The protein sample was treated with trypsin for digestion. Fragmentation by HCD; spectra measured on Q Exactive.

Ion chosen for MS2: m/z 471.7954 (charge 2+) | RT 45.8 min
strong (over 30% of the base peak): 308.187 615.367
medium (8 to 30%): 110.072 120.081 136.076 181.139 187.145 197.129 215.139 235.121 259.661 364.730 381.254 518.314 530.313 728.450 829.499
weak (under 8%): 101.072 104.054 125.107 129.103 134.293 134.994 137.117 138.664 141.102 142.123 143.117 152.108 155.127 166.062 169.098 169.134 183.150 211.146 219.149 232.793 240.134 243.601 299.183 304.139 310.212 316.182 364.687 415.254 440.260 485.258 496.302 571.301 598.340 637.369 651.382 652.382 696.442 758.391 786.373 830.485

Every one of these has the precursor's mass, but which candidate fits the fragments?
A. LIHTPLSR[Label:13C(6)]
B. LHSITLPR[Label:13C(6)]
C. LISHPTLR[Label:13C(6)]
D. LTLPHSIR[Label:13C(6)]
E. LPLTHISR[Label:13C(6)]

Answer: D

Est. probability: 99%
Labelled peaks: immonium H (110.072); y1 (181.139); LP-CO internal (183.150); a2 (187.145); b2-H2O (197.129); LP internal (211.146); b2 (215.139); PH internal (235.121); y4++ (259.661); y5-H2O++ (299.183); y5++ (308.187); b3-H2O (310.212); b6-H2O++ (316.182); y6++ (364.730); y3 (381.254); y7++ (415.254); y4 (518.314); y5-NH3 (598.340); y5 (615.367); y6 (728.450); y7 (829.499)